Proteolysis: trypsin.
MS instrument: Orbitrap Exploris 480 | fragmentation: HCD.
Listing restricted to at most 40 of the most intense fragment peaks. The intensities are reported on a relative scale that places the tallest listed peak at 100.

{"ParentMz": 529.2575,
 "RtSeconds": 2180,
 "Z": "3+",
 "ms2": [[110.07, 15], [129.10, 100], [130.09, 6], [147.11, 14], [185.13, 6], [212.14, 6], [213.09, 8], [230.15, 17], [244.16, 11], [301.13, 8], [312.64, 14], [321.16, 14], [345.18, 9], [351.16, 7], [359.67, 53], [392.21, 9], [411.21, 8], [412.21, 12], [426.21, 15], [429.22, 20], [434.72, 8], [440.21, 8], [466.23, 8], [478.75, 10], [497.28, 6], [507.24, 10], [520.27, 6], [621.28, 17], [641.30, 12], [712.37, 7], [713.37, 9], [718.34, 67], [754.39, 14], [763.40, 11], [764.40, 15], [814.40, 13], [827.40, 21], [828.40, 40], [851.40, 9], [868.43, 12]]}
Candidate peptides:
1) KYHPDLNPNDSSAK (0.99)
Modifications: none | Formula: C68H104N20O24 | Precursor mass error: -1.6 ppm
Annotated peaks: 147.11 y1 | 392.21 y4 | 507.24 y5 | 621.28 y6 | 718.34 y7 | 359.67 y7²⁺ | 429.22 b3 | 641.30 b5 | 321.16 b5²⁺ | 754.39 b6 | 868.43 b7 | 434.72 b7²⁺ | 129.10 y1-H2O | 130.09 y1-NH3 | 351.16 y7-NH3²⁺ | 411.21 b3-H2O | 312.64 b5-NH3²⁺ | 851.40 b7-NH3 | 426.21 b7-NH3²⁺ | 213.09 PD internal | 301.13 YH internal | 440.21 PDLN internal | 110.07 immonium H
Another precursor seems to contribute: TKDFVAM(ox)TK [z=2] - 230.15 b2 | 345.18 b3 | 466.23 y4 | 712.37 y6 | 827.40 y7